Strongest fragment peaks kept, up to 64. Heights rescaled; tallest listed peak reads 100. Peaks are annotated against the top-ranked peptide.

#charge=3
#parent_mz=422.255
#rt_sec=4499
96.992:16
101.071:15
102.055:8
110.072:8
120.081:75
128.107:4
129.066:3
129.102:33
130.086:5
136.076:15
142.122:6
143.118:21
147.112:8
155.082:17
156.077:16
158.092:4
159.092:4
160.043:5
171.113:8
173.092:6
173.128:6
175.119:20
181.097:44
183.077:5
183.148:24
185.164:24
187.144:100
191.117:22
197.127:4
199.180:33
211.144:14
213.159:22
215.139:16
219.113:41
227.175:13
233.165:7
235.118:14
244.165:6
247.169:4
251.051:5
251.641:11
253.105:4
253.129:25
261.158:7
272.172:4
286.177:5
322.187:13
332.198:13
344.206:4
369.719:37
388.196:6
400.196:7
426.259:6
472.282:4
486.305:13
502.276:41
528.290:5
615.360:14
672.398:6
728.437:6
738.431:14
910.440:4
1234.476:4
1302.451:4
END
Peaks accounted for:
m/z 175.119: y1
m/z 322.187: y2
m/z 213.159: b2
m/z 344.206: b3
m/z 502.276: b5
m/z 615.360: b6
m/z 728.437: b7
m/z 472.282: b9++
m/z 158.092: y1-NH3
m/z 185.164: a2
m/z 120.081: F immonium
Shortlist:
1) IVMASLLSKFR (70%)
2) ITAQRLAHLNK (10%)
3) anything else (20%)
Different peptides fit this precursor.
Observed mass: 1263.743 Da

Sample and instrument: Sample from Homo sapiens. Sample conditions: strain: SW1710; material: cultured cells; genotype: HDAC5 overexpression (lentiviral); health: urothelial carcinoma; medium: DMEM GlutaMAX with 10% fetal calf serum. Digestion enzyme: trypsin. Acquired on Q Exactive with HCD.